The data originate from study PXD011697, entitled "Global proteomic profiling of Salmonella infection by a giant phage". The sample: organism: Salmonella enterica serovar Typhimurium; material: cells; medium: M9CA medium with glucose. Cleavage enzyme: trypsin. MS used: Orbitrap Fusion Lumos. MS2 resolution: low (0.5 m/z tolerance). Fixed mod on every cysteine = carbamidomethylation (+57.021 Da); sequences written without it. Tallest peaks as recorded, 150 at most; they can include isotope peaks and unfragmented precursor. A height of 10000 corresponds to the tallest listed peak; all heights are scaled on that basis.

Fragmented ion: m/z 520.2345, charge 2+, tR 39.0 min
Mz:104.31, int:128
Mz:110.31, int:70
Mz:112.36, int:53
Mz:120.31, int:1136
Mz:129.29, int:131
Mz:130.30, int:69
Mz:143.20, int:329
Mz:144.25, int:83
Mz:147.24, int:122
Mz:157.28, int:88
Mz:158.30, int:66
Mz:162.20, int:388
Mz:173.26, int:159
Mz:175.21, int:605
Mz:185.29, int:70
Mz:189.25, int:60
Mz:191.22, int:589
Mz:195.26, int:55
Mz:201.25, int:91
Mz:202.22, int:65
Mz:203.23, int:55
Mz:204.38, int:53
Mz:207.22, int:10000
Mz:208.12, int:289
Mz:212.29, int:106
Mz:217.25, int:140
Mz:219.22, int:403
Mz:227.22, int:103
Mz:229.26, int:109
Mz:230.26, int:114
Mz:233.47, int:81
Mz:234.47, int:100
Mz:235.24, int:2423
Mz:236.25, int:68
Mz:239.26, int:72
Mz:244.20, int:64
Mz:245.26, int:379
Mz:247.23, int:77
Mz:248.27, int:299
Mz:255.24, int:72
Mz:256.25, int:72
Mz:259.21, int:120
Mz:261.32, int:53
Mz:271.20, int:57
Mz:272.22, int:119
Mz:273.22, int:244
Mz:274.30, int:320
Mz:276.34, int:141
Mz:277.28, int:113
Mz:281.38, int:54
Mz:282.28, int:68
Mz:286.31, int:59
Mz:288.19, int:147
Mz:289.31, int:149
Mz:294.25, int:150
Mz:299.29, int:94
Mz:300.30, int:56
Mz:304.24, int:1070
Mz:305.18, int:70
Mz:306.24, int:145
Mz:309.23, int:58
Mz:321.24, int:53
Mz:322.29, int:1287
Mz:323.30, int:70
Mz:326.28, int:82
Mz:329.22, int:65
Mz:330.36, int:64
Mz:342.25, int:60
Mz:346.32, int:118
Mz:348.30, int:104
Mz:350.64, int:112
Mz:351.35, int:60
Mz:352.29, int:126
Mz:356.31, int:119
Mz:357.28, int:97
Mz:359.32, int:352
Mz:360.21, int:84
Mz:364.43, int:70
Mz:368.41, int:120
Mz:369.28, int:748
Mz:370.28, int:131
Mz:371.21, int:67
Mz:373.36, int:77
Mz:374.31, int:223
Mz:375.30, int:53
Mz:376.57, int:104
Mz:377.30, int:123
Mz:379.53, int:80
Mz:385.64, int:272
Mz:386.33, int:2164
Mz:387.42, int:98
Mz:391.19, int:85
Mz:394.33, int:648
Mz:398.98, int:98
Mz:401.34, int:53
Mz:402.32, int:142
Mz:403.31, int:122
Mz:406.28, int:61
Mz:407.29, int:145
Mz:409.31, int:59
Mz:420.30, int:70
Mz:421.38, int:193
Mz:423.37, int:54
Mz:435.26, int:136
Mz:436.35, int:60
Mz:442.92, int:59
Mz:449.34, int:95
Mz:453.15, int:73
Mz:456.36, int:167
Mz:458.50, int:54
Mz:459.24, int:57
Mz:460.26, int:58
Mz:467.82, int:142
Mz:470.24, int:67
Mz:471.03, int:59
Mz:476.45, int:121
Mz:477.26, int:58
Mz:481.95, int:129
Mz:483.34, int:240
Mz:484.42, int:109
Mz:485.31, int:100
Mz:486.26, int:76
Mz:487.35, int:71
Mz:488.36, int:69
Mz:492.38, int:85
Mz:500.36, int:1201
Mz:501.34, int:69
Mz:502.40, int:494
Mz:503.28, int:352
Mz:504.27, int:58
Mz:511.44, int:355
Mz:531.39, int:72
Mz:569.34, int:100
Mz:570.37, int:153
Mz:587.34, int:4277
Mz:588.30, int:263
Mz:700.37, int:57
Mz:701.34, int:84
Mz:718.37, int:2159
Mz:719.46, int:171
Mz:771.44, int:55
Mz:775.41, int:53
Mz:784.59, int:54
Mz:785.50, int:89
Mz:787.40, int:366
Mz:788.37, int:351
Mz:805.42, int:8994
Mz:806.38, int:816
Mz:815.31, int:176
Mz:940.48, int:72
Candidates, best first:
  SFSMSNPNR 0.99
Mods: none
Elemental formula: C42H66N14O15S
Intensity explained: 72%
Backbone bonds with an ion: 6 of 8
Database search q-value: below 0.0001
Observed mass: 1038.454 Da
Residues the ladder does not order: S1-F2, P7-N8
Peaks accounted for: 207.22 is a2; 805.42 is y7; 587.34 is y5; 235.24 is b2; 386.33 is y3; 718.37 is y6; 322.29 is b3; 500.36 is y4; 120.31 is imm. F; 304.24 is b3-H2O; 806.38 is y7 13C; 369.28 is y3-NH3; 394.33 is y7-H2O(2+); 175.21 is y1; 787.40 is y7-H2O; 511.44 is p-H2O(2+); 588.30 is y5 13C; 483.34 is y4-NH3; 719.46 is y6 13C; 370.28 is y3-NH3 13C; 387.42 is y3 13C; 501.34 is y4 13C